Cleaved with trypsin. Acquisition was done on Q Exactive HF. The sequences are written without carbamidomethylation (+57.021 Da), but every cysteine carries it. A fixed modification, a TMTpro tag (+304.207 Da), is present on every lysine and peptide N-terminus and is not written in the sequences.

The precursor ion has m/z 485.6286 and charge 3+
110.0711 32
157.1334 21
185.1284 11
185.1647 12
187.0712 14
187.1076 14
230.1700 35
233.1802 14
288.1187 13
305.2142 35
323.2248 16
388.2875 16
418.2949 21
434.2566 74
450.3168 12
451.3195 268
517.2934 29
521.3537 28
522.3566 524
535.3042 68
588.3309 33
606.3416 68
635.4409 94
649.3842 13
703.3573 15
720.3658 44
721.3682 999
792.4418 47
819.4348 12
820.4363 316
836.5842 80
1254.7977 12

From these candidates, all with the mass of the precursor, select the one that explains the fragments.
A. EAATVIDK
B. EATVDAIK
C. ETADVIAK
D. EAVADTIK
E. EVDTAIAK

C
Totals of matched b and y ions: 2 for A, 5 for B, 8 for C, 2 for D and 5 for E.

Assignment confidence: confident, 99%
Peaks accounted for:
| m/z | ion |
|---|---|
| 157.1334 | IA-CO internal |
| 185.1284 | IA internal |
| 187.0712 | AD internal |
| 288.1187 | TAD internal |
| 305.2142 | cleaved tag |
| 434.2566 | b1 |
| 451.3195 | y1 |
| 517.2934 | b2-H2O |
| 522.3566 | y2 |
| 535.3042 | b2 |
| 588.3309 | b3-H2O |
| 606.3416 | b3 |
| 635.4409 | y3 |
| 703.3573 | b4-H2O |
| 721.3682 | b4 |
| 792.4418 | a5 |
| 820.4363 | b5 |